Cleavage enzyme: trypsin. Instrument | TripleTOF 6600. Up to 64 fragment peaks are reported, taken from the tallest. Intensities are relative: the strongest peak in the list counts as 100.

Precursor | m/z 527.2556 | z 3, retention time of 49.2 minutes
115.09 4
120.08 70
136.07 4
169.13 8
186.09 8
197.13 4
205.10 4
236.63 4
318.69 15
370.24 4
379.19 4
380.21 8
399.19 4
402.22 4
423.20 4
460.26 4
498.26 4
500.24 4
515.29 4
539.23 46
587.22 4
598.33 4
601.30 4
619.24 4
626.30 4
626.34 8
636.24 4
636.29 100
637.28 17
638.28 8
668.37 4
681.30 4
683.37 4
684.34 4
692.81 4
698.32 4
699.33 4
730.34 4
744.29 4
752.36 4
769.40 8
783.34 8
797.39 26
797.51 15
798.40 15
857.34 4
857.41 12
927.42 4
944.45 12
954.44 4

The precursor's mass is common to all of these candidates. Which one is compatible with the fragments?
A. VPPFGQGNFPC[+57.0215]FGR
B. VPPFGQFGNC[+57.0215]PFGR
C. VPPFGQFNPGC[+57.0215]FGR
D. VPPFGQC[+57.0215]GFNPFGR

(A)

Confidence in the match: firm
Identified fragments: F immonium at 120.08, a2 at 169.13, internal GQ at 186.09, b2 at 197.13, y3 at 379.19, internal PPFG at 399.19, b5 at 498.26, y4 at 539.23, a6 at 598.33, y5-NH3 at 619.24, b6 at 626.34, y5 at 636.29, y5 iso1 at 637.28, y5 iso2 at 638.28, b7 at 683.37, a8 at 769.40, y6 at 783.34, b8 at 797.39, b9-NH3 at 927.42, b9 at 944.45, y8 at 954.44